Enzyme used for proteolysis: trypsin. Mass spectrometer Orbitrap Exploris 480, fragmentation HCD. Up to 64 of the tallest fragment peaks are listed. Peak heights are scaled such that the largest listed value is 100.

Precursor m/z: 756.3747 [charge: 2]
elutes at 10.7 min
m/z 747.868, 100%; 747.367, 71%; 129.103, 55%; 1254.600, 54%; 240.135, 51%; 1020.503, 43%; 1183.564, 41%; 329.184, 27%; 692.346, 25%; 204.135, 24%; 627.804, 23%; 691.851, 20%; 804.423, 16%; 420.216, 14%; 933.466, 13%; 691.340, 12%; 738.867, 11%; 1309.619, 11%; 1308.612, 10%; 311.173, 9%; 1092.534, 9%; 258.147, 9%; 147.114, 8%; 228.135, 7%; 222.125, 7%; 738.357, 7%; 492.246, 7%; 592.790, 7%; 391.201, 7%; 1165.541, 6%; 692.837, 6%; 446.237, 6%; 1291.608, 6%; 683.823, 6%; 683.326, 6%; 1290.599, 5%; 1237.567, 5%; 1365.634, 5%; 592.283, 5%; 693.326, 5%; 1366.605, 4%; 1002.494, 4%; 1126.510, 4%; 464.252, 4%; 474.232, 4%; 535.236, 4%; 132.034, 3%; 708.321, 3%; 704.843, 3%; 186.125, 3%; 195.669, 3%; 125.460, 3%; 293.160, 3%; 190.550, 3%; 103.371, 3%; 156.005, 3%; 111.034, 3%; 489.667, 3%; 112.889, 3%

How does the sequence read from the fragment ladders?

Precursor neutral mass is 1510.735 Da (m/z 756.3747, charge state 2+).

y series (read from the C-terminus; start 19.018, water plus a proton):
y1 147.114: +128.096 = K
y2 204.135: +57.021 = G
y 535.236: +331.101 = a stretch that the mass alone does not identify
y 691.340: +156.104 = R
y 804.423: +113.083 = L/I
y 933.466: +129.043 = E
y 1020.503: +87.037 = S
y 1183.564: +163.061 = Y
y 1254.600: +71.036 = A
From the final y ion to the full peptide (MH+): 257.14 = a gap that may be E + K, or R + T (this step gives no order)

b series, read from the N-terminus, starting from a proton (1.007):
b2 258.147: +257.140 = a gap that may be E + K, or R + T (this step gives no order)
b3 329.184: +71.037 = A
b4 492.246: +163.062 = Y
b6 708.321: +216.075 = a gap that may be C + L/I, or D + T, or E + S (this step gives no order)
b 1092.534: +384.213 = a stretch that the mass alone does not identify
b 1308.612: +216.078 = a gap that may be C + L/I, or D + T, or E + S (this step gives no order)
b 1365.634: +57.022 = G
From: last b ion; to: whole peptide (MH+ - H2O); difference: 128.10 = K

Joining the ladders at b 1092.534 and y 535.236: 115.02 = D

Putting the steps together: <gap 257.140>AYSELRD<gap 216.078>GK. This is not a full sequence. L is written for L/I.

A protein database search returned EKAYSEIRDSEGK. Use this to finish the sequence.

EK accounts for the 257.140 gap (calc. 257.138).
SE accounts for the 216.078 gap (calc. 216.075).
The peptide's calculated mass is 1510.726 Da.

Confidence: 99%
Peak identities: 129.103 [y1-H2O] | 147.114 [y1] | 186.125 [y2-H2O] | 204.135 [y2] | 240.135 [b2-H2O] | 258.147 [b2] | 311.173 [b3-H2O] | 329.184 [b3] | 464.252 [a4] | 474.232 [b4-H2O] | 492.246 [b4] | 535.236 [y5] | 592.283 [y10²⁺] | 592.790 [y10²⁺ M+1] | 627.804 [y11²⁺] | 683.326 [b12²⁺] | 683.823 [b12²⁺ M+1] | 691.340 [y6] | 691.851 [y12²⁺] | 692.346 [y12²⁺ M+1] | 708.321 [b6] | 747.367 [parent-H2O²⁺] | 747.868 [parent-H2O²⁺ M+1] | 804.423 [y7] | 933.466 [y8] | 1002.494 [y9-H2O] | 1020.503 [y9] | 1092.534 [b9] | 1165.541 [y10-H2O] | 1183.564 [y10] | 1237.567 [y11-NH3] | 1254.600 [y11] | 1290.599 [b11-H2O] | 1291.608 [b11-H2O M+1] | 1308.612 [b11] | 1309.619 [b11 M+1] | 1365.634 [b12]